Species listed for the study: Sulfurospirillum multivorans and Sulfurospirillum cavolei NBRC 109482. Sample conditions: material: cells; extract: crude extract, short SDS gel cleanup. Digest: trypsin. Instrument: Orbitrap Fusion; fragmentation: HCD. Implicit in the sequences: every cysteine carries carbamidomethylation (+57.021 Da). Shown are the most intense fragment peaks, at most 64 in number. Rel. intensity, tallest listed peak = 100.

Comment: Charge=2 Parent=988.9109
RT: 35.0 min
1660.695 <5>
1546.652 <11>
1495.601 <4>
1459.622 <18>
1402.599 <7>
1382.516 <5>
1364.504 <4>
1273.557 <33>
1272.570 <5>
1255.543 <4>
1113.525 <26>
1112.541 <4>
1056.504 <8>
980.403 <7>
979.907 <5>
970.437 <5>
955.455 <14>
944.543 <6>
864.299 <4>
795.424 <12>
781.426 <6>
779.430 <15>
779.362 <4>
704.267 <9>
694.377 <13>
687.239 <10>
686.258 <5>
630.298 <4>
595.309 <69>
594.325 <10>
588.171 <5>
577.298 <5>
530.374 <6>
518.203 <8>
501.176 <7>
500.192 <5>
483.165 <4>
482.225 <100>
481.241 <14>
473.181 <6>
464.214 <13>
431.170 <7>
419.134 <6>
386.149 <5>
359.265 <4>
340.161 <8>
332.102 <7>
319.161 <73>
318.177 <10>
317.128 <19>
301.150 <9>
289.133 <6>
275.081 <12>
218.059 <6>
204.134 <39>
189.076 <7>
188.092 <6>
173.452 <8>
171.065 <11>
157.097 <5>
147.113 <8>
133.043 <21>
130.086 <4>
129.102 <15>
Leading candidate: VGCNSGECGTCTVIYN[Deamidated]GK (confidence 0.98)
Chemical formula: C78H125N23O31S3
Error: -0.1 ppm
Cleavages seen: 16 of 17
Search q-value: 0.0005
Source protein: Aldehyde oxidoreductase (SMUL_2101, A0AA86AMD8)
Organism: Sulfurospirillum multivorans
Order not fixed by the main ion series: V1-G2
Fragment matches: 147.11 y1 | 204.13 y2 | 319.16 y3 | 482.23 y4 | 595.31 y5 | 694.38 y6 | 795.42 y7 | 955.46 y8 | 1056.50 y9 | 1113.53 y10 | 1273.56 y11 | 1402.60 y12 | 1459.62 y13 | 1546.65 y14 | 1660.70 y15 | 157.10 b2 | 317.13 b3 | 431.17 b4 | 518.20 b5 | 704.27 b7 | 864.30 b8 | 1382.52 b13 | 1495.60 b14 | 130.09 y1-17 | 301.15 y3-18 | 464.21 y4-18 | 1255.54 y11-18 | 500.19 b5-18 | 501.18 b5-17 | 686.26 b7-18 | 687.24 b7-17 | 1364.50 b13-18 | 129.10 a2 | 289.13 a3 | 979.91 parent-18^2+ | 980.40 parent-17^2+ | 218.06 int. GC | 275.08 int. CN | 332.10 int. GCN | 419.13 int. GCNS | 133.04 imm C(cam)